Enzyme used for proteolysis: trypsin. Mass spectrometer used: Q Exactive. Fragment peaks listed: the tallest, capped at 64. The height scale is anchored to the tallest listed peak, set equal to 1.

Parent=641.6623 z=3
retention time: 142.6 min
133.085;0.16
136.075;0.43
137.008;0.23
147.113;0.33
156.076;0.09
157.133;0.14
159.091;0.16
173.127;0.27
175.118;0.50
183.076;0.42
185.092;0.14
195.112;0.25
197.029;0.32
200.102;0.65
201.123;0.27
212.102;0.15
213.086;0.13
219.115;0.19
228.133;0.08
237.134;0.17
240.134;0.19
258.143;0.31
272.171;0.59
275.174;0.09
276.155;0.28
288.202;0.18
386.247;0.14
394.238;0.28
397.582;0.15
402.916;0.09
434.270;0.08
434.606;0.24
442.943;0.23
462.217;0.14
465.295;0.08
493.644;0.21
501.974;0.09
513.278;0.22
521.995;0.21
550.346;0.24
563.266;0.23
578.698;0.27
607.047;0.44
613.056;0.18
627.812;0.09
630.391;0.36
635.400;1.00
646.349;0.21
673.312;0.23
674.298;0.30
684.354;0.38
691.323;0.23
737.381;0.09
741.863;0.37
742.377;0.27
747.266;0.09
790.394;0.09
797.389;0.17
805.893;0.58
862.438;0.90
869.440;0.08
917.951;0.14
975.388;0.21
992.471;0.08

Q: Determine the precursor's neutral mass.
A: Subtract 1.00728 from the m/z and multiply the result by 3: 1921.965 Da.

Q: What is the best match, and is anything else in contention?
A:
1) AQLQDLNDRFASFIER (confidence 99%)

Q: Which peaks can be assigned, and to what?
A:
175.118 → y1
183.076 → b2-NH3
200.102 → b2
513.278 → y8++
627.812 → y10++
684.354 → y11++
741.863 → y12++
797.389 → y13-NH3++
805.893 → y13++
862.438 → y14++
869.440 → y7
917.951 → y15-NH3++

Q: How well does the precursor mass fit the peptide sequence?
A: m/z calculated: 641.6622. Resulting error: +0.2 ppm.

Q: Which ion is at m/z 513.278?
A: m/z 513.278, ion y8++, the last 8 residues (RFASFIER), charge 2+.